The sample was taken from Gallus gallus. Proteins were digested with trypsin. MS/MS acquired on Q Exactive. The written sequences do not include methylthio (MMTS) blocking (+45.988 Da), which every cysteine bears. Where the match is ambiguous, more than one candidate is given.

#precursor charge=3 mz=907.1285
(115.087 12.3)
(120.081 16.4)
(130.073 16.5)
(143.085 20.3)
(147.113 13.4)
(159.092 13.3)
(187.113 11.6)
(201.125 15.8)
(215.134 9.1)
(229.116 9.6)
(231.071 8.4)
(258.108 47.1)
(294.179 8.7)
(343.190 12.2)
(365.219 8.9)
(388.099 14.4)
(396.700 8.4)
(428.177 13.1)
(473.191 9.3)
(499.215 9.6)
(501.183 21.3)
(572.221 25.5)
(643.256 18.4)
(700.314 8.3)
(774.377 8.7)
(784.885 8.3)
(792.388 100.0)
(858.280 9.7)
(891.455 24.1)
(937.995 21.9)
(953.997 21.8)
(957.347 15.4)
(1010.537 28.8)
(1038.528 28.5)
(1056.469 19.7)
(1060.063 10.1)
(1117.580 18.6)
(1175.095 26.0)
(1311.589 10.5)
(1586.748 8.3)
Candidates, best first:
1) AADLDDVLSRPGAWTLFVPTNDAFK, almost certain
Calculated mass: 2718.3653 Da | Intensity explained: 63% | Bond coverage: 13 of 24 | Order not fixed by the main ion series: A1-D3, S9-T15, P19-D22
Matched peaks: 115.087 a2; 120.081 Imm-F; 147.113 y1; 159.092 Imm-W; 201.125 internal-LS; 258.108 b3; 294.179 y2; 365.219 y3; 396.700 y7^2; 428.177 internal-PTND; 499.215 internal-PTNDA; 700.314 b7; 774.377 y7-H2O; 784.885 b15^2; 792.388 y7; 891.455 y8; 953.997 y17^2; 1010.537 y18^2; 1038.528 y9; 1060.063 y19^2; 1117.580 y20^2; 1175.095 y21^2